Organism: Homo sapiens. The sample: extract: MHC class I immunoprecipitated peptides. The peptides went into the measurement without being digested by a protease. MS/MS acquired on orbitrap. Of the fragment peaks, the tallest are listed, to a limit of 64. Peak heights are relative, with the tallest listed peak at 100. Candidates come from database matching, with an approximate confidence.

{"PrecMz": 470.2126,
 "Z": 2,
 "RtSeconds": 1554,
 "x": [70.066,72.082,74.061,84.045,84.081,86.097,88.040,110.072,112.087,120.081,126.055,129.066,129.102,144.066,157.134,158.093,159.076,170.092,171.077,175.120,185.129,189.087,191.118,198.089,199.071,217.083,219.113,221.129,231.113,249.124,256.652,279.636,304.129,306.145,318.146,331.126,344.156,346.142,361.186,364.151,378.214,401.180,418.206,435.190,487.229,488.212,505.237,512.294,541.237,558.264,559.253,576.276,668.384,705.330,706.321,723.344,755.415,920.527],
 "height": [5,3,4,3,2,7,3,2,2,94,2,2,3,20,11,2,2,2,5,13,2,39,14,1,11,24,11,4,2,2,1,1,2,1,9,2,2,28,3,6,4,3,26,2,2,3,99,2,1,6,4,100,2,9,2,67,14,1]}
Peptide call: DTFASGGER
Match probability: 99%
Formula: C38H58N12O16 | Error: +1.4 ppm | Bond coverage: 6 of 8 | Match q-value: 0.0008 | Protein: TGF-beta-activated kinase 1 and MAP3K7-binding protein 1 (TAB1, Q15750) | Position in protein: 340-348 | Organism: Homo sapiens | Precursor neutral mass: 938.411 Da | Residues whose order the peaks leave open: D1-T2, G7-E8
Ions assigned:
74.06 → imm T
84.05 → imm E-H2O
88.04 → a1
112.09 → imm R-NH3
120.08 → imm F
158.09 → y1-NH3
159.08 → AS internal
175.12 → y1
189.09 → a2
191.12 → FA-CO internal
199.07 → b2-H2O
217.08 → b2
219.11 → FA internal
221.13 → TF-CO internal
231.11 → TF-H2O internal
249.12 → TF internal
279.64 → y6-H2O++
306.15 → FAS internal
331.13 → SGGE internal
344.16 → y3-NH3
346.14 → b3-H2O
361.19 → y3
364.15 → b3
401.18 → y4-NH3
418.21 → y4
435.19 → b4
487.23 → y5-H2O
488.21 → y5-NH3
505.24 → y5
558.26 → y6-H2O
559.25 → y6-NH3
576.28 → y6
705.33 → y7-H2O
706.32 → y7-NH3
723.34 → y7